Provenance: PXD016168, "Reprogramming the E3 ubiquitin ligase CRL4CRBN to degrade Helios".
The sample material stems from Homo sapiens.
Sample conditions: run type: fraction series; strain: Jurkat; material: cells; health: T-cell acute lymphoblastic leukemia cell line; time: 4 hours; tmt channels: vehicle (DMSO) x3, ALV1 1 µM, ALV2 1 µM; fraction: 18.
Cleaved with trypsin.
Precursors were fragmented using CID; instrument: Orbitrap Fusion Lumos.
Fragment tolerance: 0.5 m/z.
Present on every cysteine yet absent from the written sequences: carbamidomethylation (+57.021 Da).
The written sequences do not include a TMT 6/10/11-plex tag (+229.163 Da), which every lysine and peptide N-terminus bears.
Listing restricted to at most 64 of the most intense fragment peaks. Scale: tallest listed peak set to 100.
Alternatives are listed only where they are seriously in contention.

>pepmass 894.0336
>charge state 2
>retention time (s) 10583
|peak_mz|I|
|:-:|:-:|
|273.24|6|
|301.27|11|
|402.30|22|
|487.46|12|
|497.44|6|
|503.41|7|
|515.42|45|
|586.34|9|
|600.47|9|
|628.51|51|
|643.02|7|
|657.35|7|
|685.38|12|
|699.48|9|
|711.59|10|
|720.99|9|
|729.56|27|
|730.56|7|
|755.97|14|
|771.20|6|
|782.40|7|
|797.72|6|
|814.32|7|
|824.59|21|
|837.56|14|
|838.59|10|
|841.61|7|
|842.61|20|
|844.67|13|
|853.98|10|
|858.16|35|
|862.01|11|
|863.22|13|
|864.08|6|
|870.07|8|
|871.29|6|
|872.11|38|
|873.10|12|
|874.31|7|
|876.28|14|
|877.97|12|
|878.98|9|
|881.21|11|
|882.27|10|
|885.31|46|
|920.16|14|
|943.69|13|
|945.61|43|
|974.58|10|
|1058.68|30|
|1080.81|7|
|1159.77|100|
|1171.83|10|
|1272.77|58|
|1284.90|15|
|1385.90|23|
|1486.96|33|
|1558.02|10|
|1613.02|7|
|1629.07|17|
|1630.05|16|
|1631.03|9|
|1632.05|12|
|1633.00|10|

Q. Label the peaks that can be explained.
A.
503.41 → y5
844.67 → y8
945.61 → y9
1058.68 → y10
1159.77 → y11
1272.77 → y12
1385.90 → y13
1486.96 → y14
301.27 → b1
402.30 → b2
515.42 → b3
628.51 → b4
729.56 → b5
842.61 → b6
943.69 → b7
1171.83 → b9
1284.90 → b10
1613.02 → b14
497.44 → b3-H2O
711.59 → b5-H2O
824.59 → b6-H2O
273.24 → a1
487.46 → a3
600.47 → a4
885.31 → parent-H2O++

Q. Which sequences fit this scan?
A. ATLITITNNIGSIAR
Estimated confidence: 99%